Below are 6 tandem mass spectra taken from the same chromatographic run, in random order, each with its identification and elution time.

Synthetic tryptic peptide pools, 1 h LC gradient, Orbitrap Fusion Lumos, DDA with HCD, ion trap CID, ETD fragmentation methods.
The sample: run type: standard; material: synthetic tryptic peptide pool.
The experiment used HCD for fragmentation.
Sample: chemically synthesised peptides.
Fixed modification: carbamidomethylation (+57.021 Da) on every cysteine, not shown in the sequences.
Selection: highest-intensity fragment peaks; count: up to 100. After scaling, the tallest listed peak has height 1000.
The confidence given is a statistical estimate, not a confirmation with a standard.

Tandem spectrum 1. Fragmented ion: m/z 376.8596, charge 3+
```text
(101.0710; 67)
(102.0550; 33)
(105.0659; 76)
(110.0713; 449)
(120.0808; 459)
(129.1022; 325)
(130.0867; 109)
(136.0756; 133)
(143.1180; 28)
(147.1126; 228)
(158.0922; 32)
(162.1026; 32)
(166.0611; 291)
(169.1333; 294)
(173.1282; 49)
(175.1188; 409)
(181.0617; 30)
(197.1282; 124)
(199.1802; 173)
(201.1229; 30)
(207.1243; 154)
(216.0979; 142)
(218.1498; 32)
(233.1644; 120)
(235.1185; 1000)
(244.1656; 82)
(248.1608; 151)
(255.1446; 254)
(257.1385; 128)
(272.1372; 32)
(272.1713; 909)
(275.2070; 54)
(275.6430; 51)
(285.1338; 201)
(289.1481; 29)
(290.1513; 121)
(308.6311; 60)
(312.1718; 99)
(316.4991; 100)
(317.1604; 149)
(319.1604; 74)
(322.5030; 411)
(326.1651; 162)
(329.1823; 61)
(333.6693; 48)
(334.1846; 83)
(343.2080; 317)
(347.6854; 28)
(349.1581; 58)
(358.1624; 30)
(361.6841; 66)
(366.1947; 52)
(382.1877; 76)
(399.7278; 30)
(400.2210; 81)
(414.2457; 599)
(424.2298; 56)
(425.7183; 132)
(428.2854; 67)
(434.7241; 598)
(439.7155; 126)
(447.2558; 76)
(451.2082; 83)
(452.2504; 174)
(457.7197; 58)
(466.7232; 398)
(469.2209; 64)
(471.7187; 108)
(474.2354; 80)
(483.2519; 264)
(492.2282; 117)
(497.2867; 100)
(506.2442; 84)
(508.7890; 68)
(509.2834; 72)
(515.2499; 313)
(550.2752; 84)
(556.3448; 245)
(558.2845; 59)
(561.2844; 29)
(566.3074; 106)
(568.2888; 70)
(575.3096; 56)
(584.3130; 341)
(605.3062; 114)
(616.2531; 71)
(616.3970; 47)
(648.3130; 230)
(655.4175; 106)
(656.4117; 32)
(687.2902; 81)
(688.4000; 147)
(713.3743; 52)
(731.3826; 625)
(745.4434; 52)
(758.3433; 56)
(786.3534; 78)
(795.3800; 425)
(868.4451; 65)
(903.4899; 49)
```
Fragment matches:
175.1188 → y1 +R
272.1713 → y2 +P
343.2080 → y3 +A
414.2457 → y4 +A
561.2844 → y5 +M(+15.99)
648.3130 → y6 +S
795.3800 → y7 +F
466.7232 → y8 2+ +H
515.2499 → y9 2+ +P
197.1282 → b2 +VP
334.1846 → b3 +H
568.2888 → b5 +FS
358.1624 → b6 2+ +M(+15.99)
786.3534 → b7 +A
158.0922 → y1-NH3
255.1446 → y2-NH3
497.2867 → y5-CH4SO
584.3130 → y6-CH4SO
731.3826 → y7-CH4SO
868.4451 → y8-CH4SO
434.7241 → y8-CH4SO 2+
457.7197 → y8-H2O 2+
483.2519 → y9-CH4SO 2+
506.2442 → y9-H2O 2+
550.2752 → b5-H2O
275.6430 → b5-H2O 2+
349.1581 → b6-H2O 2+
169.1333 → a2
382.1877 → int(PHF)
469.2209 → int(PHFS)
616.2531 → int(PHFSM(+15.99))
687.2902 → int(PHFSM(+15.99)A)
110.0713 → Imm-H
120.0808 → Imm-F
Candidates:
#1 VPHFSM(+15.99)AAPR (prob. 99%)
RT: 19.8 min

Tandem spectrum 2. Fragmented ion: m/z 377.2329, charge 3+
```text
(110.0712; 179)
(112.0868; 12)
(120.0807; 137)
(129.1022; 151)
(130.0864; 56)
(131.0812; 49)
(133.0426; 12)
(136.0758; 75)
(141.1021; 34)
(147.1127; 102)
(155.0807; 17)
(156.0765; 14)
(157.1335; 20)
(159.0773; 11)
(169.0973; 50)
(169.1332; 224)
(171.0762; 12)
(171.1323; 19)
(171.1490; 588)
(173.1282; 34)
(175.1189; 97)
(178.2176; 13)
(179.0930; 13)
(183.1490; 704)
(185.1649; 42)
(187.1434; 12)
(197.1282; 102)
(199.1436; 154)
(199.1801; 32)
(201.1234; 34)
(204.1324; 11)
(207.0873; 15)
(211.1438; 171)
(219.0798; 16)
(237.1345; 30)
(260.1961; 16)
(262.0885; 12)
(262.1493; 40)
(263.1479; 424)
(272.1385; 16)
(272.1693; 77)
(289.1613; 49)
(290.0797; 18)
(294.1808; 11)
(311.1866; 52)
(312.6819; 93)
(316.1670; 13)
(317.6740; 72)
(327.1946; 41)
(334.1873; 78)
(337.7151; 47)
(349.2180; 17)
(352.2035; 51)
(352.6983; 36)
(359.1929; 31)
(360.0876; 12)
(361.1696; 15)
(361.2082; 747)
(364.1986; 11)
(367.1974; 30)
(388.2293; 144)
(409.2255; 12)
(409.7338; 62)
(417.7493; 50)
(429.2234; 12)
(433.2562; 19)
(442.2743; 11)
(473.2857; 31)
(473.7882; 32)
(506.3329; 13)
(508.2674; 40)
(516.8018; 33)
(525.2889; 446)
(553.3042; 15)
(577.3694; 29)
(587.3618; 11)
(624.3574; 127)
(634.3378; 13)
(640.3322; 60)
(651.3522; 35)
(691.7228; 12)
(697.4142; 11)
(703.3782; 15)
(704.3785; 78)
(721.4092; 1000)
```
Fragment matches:
175.1189 → y1 +R
289.1613 → y2 +N
388.2293 → y3 +V
525.2889 → y4 +H
263.1479 → y4 2+
624.3574 → y5 +V
312.6819 → y5 2+
721.4092 → y6 +P
361.2082 → y6 2+
417.7493 → y7 2+ +I
311.1866 → y8 3+ +P
199.1436 → b2 +VV
506.3329 → b5 +PIP
272.1385 → y2-NH3
704.3785 → y6-NH3
352.6983 → y6-NH3 2+
171.1490 → a2
169.1332 → int(VP-CO)
183.1490 → int(PI-CO)
197.1282 → int(VP)
211.1438 → int(PI)
237.1345 → int(VH)
334.1873 → int(PVH)
433.2562 → int(PVHV)
110.0712 → Imm-H
112.0868 → Imm-R-NH3
Candidates:
#1 VVPIPVHVNR (prob. 99%)
RT: 29.4 min

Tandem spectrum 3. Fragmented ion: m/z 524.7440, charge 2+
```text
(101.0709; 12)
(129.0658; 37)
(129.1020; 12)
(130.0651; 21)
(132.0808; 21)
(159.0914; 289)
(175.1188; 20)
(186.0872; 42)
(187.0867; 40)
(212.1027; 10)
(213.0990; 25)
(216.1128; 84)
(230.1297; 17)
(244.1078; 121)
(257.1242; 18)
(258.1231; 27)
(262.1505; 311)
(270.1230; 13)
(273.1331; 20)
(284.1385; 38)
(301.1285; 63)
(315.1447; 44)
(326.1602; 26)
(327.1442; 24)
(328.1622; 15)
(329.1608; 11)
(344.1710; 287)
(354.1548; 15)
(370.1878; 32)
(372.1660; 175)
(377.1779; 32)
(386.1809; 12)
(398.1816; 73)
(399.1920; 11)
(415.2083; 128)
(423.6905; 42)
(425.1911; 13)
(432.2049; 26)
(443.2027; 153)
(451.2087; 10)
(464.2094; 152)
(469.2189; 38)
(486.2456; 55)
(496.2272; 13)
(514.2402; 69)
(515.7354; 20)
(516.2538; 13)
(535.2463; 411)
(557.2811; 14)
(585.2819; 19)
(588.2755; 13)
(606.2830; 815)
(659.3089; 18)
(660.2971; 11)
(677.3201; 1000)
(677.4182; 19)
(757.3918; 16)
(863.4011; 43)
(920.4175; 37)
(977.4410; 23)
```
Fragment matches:
175.1188 → y1 +R
262.1505 → y2 +S
377.1779 → y3 +D
464.2094 → y4 +S
535.2463 → y5 +A
606.2830 → y6 +A
677.3201 → y7 +A
863.4011 → y8 +W
432.2049 → y8 2+
920.4175 → y9 +G
977.4410 → y10 +G
129.0658 → b2 +AG
186.0872 → b3 +G
372.1660 → b4 +W
443.2027 → b5 +A
514.2402 → b6 +A
585.2819 → b7 +A
588.2755 → y6-H2O
659.3089 → y7-H2O
660.2971 → y7-NH3
423.6905 → y8-NH3 2+
354.1548 → b4-H2O
425.1911 → b5-H2O
496.2272 → b6-H2O
101.0709 → a2
344.1710 → a4
415.2083 → a5
486.2456 → a6
557.2811 → a7
515.7354 → parent-H2O 2+
216.1128 → int(GW-CO)
230.1297 → int(WA-CO)
244.1078 → int(GW)
258.1231 → int(WA)
301.1285 → int(GGW)
315.1447 → int(GWA)
329.1608 → int(WAA)
386.1809 → int(GWAA)
159.0914 → Imm-W
Candidates:
#1 AGGWAAASDSR (prob. 99%)
RT: 19.4 min

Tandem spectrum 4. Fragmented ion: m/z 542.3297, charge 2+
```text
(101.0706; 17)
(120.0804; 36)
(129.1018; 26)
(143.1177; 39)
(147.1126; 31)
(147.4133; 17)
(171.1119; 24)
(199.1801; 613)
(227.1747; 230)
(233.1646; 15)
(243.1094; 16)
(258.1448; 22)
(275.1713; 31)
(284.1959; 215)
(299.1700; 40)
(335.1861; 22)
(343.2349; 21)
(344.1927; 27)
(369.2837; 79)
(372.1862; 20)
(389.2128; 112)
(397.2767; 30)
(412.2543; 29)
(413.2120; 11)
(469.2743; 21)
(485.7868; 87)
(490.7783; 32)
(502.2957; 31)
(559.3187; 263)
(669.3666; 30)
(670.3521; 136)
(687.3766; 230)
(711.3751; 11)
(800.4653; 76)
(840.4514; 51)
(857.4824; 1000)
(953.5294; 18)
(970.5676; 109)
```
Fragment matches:
147.1126 → y1 +K
275.1713 → y2 +Q
389.2128 → y3 +N
502.2957 → y4 +L
559.3187 → y5 +G
687.3766 → y6 +Q
344.1927 → y6 2+
800.4653 → y7 +L
857.4824 → y8 +G
970.5676 → y9 +L
485.7868 → y9 2+
227.1747 → b2 +LL
284.1959 → b3 +G
397.2767 → b4 +L
129.1018 → y1-H2O
258.1448 → y2-NH3
372.1862 → y3-NH3
670.3521 → y6-NH3
840.4514 → y8-NH3
199.1801 → a2
369.2837 → a4
143.1177 → int(LG-CO)
171.1119 → int(LG)
243.1094 → int(NQ)
299.1700 → int(GLQ)
412.2543 → int(LGLQ)
413.2120 → int(QGLN)
101.0706 → Imm-Q
Candidates:
#1 LLGLQGLNQK (prob. 99%)
RT: 37.5 min

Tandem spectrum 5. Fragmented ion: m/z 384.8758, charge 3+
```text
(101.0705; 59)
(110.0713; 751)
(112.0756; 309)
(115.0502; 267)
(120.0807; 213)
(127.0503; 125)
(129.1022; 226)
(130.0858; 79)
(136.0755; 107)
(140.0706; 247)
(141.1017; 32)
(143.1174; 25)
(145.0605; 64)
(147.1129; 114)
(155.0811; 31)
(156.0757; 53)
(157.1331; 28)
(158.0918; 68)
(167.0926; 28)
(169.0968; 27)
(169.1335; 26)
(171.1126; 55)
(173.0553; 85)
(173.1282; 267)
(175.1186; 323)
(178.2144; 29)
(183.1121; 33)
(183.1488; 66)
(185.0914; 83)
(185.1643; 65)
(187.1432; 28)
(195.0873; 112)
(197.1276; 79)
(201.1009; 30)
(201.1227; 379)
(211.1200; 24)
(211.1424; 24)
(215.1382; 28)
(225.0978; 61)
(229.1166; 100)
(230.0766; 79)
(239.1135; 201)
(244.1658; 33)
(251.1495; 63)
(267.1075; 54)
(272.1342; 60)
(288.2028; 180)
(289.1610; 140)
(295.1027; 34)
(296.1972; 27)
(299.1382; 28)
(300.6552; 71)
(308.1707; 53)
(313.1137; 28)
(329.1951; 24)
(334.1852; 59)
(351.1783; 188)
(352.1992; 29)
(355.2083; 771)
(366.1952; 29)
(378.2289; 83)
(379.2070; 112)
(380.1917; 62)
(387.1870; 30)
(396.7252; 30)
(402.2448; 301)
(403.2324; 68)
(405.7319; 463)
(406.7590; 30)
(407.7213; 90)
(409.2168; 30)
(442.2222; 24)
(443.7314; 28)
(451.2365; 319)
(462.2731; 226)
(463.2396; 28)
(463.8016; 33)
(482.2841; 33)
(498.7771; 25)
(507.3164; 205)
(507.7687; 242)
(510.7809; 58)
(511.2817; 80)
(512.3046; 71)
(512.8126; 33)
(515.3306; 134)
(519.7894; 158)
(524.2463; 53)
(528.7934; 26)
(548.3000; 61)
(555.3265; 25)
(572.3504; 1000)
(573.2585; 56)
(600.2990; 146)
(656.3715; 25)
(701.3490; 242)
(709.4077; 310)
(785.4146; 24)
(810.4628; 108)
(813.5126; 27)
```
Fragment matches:
175.1186 → y1 +R
289.1610 → y2 +N
402.2448 → y3 +I
515.3306 → y4 +I
572.3504 → y5 +G
709.4077 → y6 +H
355.2083 → y6 2+
810.4628 → y7 +T
405.7319 → y7 2+
462.2731 → y8 2+ +L
519.7894 → y9 2+ +D
548.3000 → y10 2+ +G
115.0502 → b2 +GG
230.0766 → b3 +D
158.0918 → y1-NH3
272.1342 → y2-NH3
555.3265 → y5-NH3
396.7252 → y7-H2O 2+
510.7809 → y9-H2O 2+
143.1174 → int(GI-CO)
145.0605 → int(GD-CO)
167.0926 → int(HG-CO)
171.1126 → int(GI)
173.0553 → int(GD)
187.1432 → int(LT-CO)
195.0873 → int(HG)
197.1276 → int(LT-H2O)
201.1227 → int(DL-CO)
211.1200 → int(TH-CO)
215.1382 → int(LT)
229.1166 → int(DL)
239.1135 → int(TH)
308.1707 → int(HGI)
334.1852 → int(LTH-H2O)
352.1992 → int(LTH)
387.1870 → int(GDLT)
409.2168 → int(LTHG)
110.0713 → Imm-H
Candidates:
#1 GGDLTHGIINR (prob. 99%)
RT: 25.6 min

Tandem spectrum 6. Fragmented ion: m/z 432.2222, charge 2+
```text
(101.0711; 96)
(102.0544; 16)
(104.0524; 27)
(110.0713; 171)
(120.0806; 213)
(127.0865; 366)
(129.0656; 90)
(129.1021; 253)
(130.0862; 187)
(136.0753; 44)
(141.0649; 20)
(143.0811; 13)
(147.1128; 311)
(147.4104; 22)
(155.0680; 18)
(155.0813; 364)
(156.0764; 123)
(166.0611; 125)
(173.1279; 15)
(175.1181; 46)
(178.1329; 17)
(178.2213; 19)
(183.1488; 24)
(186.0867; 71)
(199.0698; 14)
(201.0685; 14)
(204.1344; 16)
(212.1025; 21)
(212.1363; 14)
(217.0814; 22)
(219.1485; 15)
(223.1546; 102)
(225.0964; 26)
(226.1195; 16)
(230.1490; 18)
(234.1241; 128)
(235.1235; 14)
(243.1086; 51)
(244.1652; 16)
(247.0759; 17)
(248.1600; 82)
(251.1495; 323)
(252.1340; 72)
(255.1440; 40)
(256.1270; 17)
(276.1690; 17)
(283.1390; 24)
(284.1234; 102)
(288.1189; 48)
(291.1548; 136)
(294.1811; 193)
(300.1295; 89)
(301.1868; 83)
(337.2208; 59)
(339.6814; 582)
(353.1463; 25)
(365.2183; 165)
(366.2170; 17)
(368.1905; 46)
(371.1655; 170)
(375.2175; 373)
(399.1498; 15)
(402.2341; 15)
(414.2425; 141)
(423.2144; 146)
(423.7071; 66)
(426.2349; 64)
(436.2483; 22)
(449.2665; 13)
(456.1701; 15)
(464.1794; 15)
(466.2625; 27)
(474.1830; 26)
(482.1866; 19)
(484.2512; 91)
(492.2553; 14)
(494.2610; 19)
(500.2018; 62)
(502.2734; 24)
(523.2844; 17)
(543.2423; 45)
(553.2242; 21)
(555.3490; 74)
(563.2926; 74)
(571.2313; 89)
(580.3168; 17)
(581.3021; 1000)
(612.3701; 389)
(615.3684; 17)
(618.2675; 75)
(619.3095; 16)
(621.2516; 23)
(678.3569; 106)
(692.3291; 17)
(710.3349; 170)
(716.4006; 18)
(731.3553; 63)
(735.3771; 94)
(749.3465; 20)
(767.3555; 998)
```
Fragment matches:
156.0764 → y1 +H
243.1086 → y2 +S
300.1295 → y3 +G
371.1655 → y4 +A
484.2512 → y5 +L
581.3021 → y6 +P
291.1548 → y6 2+
678.3569 → y7 +P
339.6814 → y7 2+
735.3771 → y8 +G
368.1905 → y8 2+
129.0656 → b2 +GA
186.0867 → b3 +G
283.1390 → b4 +P
225.0964 → y2-H2O
563.2926 → y6-H2O
101.0711 → a2
255.1440 → a4
423.2144 → parent-H2O 2+
423.7071 → parent-NH3 2+
226.1195 → int(AGP)
252.1340 → int(GPP)
365.2183 → int(GPPL)
426.2349 → int(PLAGS)
436.2483 → int(PPLAG)
523.2844 → int(PPLAGS)
110.0713 → Imm-H
366.2170 → int(GPPL) iso1
Candidates:
#1 GAGPPLAGSH (prob. 99%)
RT: 17.9 min